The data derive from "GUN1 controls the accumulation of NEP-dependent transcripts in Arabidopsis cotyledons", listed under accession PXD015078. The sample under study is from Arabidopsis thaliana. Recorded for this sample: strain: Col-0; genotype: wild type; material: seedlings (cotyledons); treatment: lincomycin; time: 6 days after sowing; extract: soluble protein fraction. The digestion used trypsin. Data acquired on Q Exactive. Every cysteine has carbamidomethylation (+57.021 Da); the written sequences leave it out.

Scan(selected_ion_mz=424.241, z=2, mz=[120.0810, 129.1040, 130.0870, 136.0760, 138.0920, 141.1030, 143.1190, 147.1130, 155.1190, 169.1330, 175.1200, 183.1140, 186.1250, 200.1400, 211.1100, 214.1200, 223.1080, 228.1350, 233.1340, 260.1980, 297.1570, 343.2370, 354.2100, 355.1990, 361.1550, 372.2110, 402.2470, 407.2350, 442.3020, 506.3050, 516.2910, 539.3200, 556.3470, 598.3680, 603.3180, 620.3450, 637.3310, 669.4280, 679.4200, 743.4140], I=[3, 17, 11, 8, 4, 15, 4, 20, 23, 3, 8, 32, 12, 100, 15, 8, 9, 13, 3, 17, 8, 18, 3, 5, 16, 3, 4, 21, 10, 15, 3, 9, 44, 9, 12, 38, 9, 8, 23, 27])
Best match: NLNVM(ox)LK
Match confidence: confident, 99%
Lower-ranked matches: nothing close
PTMs: oxidation on M5 | Calculated monoisotopic mass: 846.4633 Da | Explained intensity: 65% | Bonds covered: 5 of 6 | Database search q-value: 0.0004 | Stretches of unproven order: N1-L2
Peak assignments:
  147.1130 y(1)
  260.1980 y(2)
  407.2350 y(3)
  506.3050 y(4)
  620.3450 y(5)
  228.1350 b(2)
  129.1040 y(1)-H2O
  130.0870 y(1)-NH3
  343.2370 y(3)-CH4SO
  442.3020 y(4)-CH4SO
  556.3470 y(5)-CH4SO
  603.3180 y(5)-NH3
  669.4280 y(6)-CH4SO
  211.1100 b(2)-NH3
  200.1400 a(2)
  186.1250 int NV-CO
  214.1200 int NV
  361.1550 int NVM(ox)